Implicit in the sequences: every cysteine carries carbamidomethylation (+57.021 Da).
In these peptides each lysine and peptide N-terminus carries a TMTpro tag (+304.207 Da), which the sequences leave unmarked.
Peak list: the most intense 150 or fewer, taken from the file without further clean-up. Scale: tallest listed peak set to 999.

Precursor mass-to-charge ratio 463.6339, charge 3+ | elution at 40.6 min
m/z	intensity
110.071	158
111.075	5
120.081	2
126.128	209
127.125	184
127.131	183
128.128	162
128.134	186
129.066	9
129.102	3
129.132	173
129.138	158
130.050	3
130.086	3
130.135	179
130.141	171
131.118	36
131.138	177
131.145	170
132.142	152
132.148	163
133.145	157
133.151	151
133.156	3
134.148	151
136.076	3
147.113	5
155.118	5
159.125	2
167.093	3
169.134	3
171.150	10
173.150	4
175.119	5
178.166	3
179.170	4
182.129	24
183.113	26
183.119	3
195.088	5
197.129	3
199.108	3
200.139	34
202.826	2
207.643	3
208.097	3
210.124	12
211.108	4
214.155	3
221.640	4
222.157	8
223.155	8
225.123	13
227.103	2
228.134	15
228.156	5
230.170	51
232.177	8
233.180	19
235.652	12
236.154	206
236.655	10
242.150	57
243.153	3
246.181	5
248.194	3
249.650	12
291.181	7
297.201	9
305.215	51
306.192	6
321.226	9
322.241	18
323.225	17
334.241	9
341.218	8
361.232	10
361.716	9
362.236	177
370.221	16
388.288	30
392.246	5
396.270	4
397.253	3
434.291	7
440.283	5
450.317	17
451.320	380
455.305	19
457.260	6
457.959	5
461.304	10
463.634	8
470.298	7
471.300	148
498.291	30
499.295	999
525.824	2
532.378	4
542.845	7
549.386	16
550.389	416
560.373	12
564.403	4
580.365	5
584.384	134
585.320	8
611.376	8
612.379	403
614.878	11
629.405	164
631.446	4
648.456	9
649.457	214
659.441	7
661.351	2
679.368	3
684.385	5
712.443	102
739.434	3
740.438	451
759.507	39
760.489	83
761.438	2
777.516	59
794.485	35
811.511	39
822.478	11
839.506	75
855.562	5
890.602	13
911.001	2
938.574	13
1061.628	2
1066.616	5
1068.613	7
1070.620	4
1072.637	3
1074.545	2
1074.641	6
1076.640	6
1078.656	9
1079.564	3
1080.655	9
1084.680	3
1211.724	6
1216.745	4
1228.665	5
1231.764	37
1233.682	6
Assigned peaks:
110.071: imm H
111.075: imm H isotope
126.128: tag reporter
127.125: tag reporter
127.131: tag reporter
128.128: tag reporter
128.134: tag reporter
129.132: tag reporter
129.138: tag reporter
130.135: tag reporter
130.141: tag reporter
131.138: tag reporter
131.145: tag reporter
132.142: tag reporter
132.148: tag reporter
133.145: tag reporter
133.151: tag reporter
133.156: tag reporter
134.148: tag reporter
200.139: internal QV-CO
214.155: internal LQ-CO
228.134: internal QV
242.150: internal LQ
243.153: internal LQ isotope
305.215: tag ion
334.241: a1
341.218: internal LQV
361.716: b4-H2O++
362.236: b1
434.291: y1-NH3
451.320: y1
457.959: precursor-NH3+++
463.634: precursor+++
471.300: a2
499.295: b2
532.378: y2-H2O
550.389: y2
584.384: a3
612.379: b3
631.446: y3-H2O
649.457: y3
712.443: a4
740.438: b4
759.507: y4-H2O
760.489: y4-NH3
777.516: y4
811.511: a5
822.478: b5-NH3
839.506: b5
890.602: y5
938.574: b6
Interpretation: GHLQVVK [confident, 99%]
Modified residues: only the fixed ones
Bond coverage: 6 of 6
Order not fixed by the main ion series: none

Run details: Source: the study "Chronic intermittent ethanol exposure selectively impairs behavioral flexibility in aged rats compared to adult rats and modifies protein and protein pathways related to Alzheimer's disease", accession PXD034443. The sample comes from Rattus norvegicus. Conditions of this sample: material: hippocampus; time: young adult (8 weeks old at start); tmt mix: ethanol gavage and water gavage rats; fraction: 12. The peptides result from digestion with trypsin. The peptides were measured on Q Exactive HF.